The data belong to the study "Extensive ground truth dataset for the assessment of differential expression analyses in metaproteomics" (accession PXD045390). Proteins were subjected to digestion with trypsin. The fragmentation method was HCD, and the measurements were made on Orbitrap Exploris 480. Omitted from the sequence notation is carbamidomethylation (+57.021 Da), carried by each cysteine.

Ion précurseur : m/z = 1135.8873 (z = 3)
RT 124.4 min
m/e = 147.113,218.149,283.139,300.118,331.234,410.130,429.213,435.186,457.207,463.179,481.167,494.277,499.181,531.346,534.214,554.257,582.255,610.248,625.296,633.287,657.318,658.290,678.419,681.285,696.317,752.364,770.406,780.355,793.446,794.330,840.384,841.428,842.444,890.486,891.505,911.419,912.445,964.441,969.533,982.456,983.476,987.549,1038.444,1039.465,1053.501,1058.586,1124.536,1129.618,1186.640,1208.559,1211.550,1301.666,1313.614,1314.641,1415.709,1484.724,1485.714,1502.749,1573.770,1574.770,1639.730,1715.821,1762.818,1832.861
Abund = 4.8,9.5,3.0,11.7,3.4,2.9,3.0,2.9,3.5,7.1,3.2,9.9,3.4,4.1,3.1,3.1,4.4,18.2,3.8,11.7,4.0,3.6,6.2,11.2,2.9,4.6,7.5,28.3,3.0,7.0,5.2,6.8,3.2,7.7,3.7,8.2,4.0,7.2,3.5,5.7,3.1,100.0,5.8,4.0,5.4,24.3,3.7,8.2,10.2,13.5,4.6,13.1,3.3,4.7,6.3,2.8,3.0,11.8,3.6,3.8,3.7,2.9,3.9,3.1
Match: AVPSDYFPSPFPNAEAAAASNN[Deamidated]GAAPPDFSLIAK
Chance of being right: 98%
Modified residues: deamidation on N22
Formula: C155H225N37O50
Theoretical neutral mass: 3404.6201 Da
Explained intensity: 72%
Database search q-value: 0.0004
Measured neutral mass: 3404.640 Da
Residues whose order the peaks leave open: A1-Y6, P8-S9, P10-F11, P12-A18, S30-L31
Marked peaks: 147.113 = y1 | 218.149 = y2 | 283.139 = PNA internal | 300.118 = PSD internal | 331.234 = y3 | 429.213 = FPSP internal | 457.207 = PPDF internal | 463.179 = PSDY internal | 494.277 = y9++ | 531.346 = y5 | 554.257 = PNAEAA internal | 610.248 = PSDYF internal | 633.287 = b6 | 657.318 = PPDFSL internal | 678.419 = y6 | 752.364 = a7 | 780.355 = b7 | 793.446 = y7 | 890.486 = y8 | 964.441 = b9 | 969.533 = y9-H2O | 987.549 = y9 | 1058.586 = y10 | 1129.618 = y11 | 1186.640 = y12 | 1208.559 = b11 | 1301.666 = y13 | 1415.709 = y14 | 1484.724 = y15-H2O | 1485.714 = y15-NH3 | 1502.749 = y15 | 1573.770 = y16 | 1574.770 = y16 M+1 | 1832.861 = b18